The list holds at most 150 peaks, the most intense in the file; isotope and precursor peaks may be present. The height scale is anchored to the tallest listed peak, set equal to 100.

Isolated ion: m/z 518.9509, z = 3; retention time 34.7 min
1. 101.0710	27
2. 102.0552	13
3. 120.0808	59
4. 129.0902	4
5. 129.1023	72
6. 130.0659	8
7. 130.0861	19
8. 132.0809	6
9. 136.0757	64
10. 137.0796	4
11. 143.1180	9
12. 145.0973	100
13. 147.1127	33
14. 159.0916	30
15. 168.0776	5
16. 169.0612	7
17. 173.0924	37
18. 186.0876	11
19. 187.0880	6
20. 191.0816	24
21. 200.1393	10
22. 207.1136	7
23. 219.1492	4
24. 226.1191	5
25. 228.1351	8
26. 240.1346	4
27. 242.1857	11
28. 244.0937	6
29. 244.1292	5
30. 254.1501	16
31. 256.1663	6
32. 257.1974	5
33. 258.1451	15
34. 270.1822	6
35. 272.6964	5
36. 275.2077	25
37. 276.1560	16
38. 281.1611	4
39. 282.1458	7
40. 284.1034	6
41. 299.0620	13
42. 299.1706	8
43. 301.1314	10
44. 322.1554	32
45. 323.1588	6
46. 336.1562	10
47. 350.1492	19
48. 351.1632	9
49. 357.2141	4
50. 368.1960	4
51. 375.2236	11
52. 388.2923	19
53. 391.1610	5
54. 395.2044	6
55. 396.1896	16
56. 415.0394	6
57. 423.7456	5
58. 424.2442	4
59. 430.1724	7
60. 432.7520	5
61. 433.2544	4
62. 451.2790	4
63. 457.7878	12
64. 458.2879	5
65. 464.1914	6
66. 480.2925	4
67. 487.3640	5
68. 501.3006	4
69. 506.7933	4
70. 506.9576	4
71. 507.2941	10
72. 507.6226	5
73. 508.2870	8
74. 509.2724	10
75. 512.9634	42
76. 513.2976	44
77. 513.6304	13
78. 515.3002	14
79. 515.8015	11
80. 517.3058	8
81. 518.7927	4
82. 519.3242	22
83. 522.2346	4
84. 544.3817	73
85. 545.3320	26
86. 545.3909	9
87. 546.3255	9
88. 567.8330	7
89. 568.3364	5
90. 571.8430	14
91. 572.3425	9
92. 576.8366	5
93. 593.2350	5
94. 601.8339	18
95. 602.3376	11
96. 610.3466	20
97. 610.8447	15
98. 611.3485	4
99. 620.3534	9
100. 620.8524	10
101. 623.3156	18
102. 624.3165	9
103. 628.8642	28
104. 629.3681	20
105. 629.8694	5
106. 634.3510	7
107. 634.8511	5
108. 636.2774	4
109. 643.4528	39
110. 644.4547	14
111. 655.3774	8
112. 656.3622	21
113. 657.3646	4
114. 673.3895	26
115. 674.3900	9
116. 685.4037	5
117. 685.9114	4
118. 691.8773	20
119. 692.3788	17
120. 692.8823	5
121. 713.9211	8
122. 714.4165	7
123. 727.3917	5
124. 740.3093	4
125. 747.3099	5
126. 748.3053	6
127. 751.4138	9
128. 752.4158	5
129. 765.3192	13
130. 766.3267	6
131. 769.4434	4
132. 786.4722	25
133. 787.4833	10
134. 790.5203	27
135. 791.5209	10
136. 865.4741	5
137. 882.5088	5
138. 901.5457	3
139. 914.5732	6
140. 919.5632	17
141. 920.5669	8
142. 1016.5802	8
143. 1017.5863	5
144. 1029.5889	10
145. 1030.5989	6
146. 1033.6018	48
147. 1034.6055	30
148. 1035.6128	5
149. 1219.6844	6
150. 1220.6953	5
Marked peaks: 147.1127 = y1, 275.2077 = y2, 388.2923 = y3, 487.3640 = y4, 544.3817 = y5, 272.6964 = y5^2, 643.4528 = y6, 790.5203 = y7, 919.5632 = y8, 1033.6018 = y9, 517.3058 = y9^2, 1219.6844 = y10, 610.3466 = y10^2, 691.8773 = y11^2, 727.3917 = y12^2, 173.0924 = b2, 336.1562 = b3, 522.2346 = b4, 636.2774 = b5, 765.3192 = b6, 129.1023 = y1-H2O, 130.0861 = y1-NH3, 257.1974 = y2-H2O, 901.5457 = y8-H2O, 451.2790 = y8-H2O^2, 1016.5802 = y9-NH3, 601.8339 = y10-NH3^2, 747.3099 = b6-H2O, 145.0973 = a2, 242.1857 = internal IK, 244.0937 = internal NE, 256.1663 = internal VGV, 270.1822 = internal GVI, 301.1314 = internal WN, 322.1554 = internal YW-CO, 350.1492 = internal YW, 391.1610 = internal NEF, 430.1724 = internal WNE, 464.1914 = internal YWN, 593.2350 = internal YWNE, 102.0552 = immonium E, 120.0808 = immonium F, 136.0757 = immonium Y, 159.0916 = immonium W, 137.0796 = immonium Y iso1, 323.1588 = internal YW-CO iso1, 602.3376 = y10-NH3^2 iso1, 610.8447 = y10^2 iso1, 611.3485 = y10^2 iso2, 644.4547 = y6 iso1, 692.3788 = y11^2 iso1, 692.8823 = y11^2 iso2, 766.3267 = b6 iso1, 791.5209 = y7 iso1, 920.5669 = y8 iso1, 1017.5863 = y9-NH3 iso1, 1034.6055 = y9 iso1, 1035.6128 = y9 iso2, 1220.6953 = y10 iso1
Sequence: TAYWNEFVGVIKK (prob. 99%)
Modified residues: none; Monoisotopic mass: 1553.8242 Da; Mass error: +4.3 ppm; Explained intensity: 54%; Backbone bonds with an ion: 12 of 12; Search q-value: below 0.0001; Protein: Zinc metalloprotease (Celly_1636, F0RAB6); Residues: 249-261; Taxon: Cellulophaga lytica; Neutral mass: 1553.831 Da; Order not fixed by the main ion series: none

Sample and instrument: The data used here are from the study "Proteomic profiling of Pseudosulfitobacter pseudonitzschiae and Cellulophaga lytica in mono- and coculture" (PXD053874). Species listed for the study: Cellulophaga lytica and Pseudosulfitobacter pseudonitzschiae. Digestion enzyme: trypsin. The instrument was Orbitrap Exploris 480, and the fragmentation method was HCD.